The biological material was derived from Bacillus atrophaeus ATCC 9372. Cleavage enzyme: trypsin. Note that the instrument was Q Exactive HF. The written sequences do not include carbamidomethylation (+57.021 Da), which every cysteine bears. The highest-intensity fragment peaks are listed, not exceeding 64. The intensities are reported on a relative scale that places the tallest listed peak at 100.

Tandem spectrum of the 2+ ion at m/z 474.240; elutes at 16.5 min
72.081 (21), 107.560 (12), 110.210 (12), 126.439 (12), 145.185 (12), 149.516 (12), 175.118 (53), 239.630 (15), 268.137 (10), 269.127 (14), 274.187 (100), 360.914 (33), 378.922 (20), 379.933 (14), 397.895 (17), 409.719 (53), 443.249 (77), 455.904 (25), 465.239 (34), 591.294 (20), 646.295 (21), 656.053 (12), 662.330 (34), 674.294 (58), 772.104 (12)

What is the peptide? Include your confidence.
- ERAGMEVR 99%

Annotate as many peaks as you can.
| m/z | ion |
|---|---|
| 72.081 | imm V |
| 175.118 | y1 |
| 269.127 | b2-NH3 |
| 274.187 | y2 |
| 409.719 | y7^2+ |
| 465.239 | precursor-H2O^2+ |
| 591.294 | y5 |
| 646.295 | a6 |
| 662.330 | y6 |
| 674.294 | b6 |

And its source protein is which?
DNA-directed RNA polymerase subunit beta (rpoB, A0ABM5M3Q1), residues 497 to 504.

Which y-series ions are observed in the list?
y1, y2, y5, y6 and y7.

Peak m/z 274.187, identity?
The ion y2 gives the peak at m/z 274.187; it corresponds to the last 2 residues (VR), charge 1+.

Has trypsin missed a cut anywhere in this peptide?
1, located after R2.